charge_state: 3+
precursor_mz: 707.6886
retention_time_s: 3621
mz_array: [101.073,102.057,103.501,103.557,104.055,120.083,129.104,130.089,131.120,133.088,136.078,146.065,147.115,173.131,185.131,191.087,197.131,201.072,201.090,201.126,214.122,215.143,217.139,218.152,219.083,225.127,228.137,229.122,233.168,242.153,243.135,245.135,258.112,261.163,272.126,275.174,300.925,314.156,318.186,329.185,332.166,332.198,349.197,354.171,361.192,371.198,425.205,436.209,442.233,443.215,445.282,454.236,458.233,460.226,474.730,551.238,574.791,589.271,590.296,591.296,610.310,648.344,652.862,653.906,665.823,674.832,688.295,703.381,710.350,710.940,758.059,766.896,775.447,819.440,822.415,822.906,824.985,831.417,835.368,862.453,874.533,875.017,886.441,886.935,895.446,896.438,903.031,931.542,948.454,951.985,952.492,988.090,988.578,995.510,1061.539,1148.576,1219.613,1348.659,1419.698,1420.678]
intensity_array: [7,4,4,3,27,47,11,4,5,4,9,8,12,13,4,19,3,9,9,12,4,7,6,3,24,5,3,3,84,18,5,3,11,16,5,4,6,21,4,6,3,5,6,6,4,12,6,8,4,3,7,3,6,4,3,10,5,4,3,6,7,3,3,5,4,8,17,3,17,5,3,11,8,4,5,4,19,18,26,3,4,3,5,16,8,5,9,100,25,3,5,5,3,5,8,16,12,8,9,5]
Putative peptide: MSLQELAEASILFHDSSDK
Confidence: 99%
Runners-up: nothing close
Share of listed intensity explained: 58% | Cleavages seen: 17 of 18 | Residues the ladder does not order: S17-D18
Peak labels: 101.073 (imm Q), 102.057 (imm E), 104.055 (imm M), 120.083 (imm F), 129.104 (y1-H2O), 130.089 (y1-NH3), 147.115 (y1), 173.131 (int(SL-CO)), 185.131 (int(LA)), 191.087 (a2), 201.072 (b2-H2O), 201.090 (int(AE)), 201.126 (int(SL)), 215.143 (int(EL-CO)), 219.083 (b2), 225.127 (int(EL-H2O)), 242.153 (int(LQ)), 243.135 (int(EL)), 258.112 (int(QE)), 272.126 (int(AEA)), 314.156 (b3-H2O), 329.185 (int(SLQ)), 332.166 (b3), 371.198 (int(LQE)), 436.209 (y4), 442.233 (int(QELA)), 458.233 (int(SLQE)), 460.226 (b4), 474.730 (y8++), 551.238 (y5), 574.791 (y10++), 589.271 (b5), 610.310 (y11++), 665.823 (y12-H2O++), 674.832 (y12++), 688.295 (y6), 710.350 (y13++), 766.896 (y14++), 822.415 (y15-H2O++), 822.906 (y15-NH3++), 831.417 (y15++), 835.368 (y7), 886.441 (y16-H2O++), 886.935 (b16++), 895.446 (y16++), 948.454 (y8), 951.985 (y17++), 952.492 (y17++ isotope), 995.510 (y18++), 1061.539 (y9), 1148.576 (y10), 1219.613 (y11), 1348.659 (y12), 1419.698 (y13)
Probably mixed in: FIGGVVENPDRPLVAILGGAK (3+, m/z 708.08): 218.152 (y2), 261.163 (b2), 275.174 (y3), 318.186 (b3), 332.198 (y4), 445.282 (y5)

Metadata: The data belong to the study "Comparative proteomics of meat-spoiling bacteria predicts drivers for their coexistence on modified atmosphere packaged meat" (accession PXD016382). Conditions of this sample: material: bacterial cells; medium: meat simulation medium; time: exponential growth phase. Proteins were subjected to digestion with trypsin. Tandem mass spectra were obtained on Q Exactive HF-X by means of HCD fragmentation.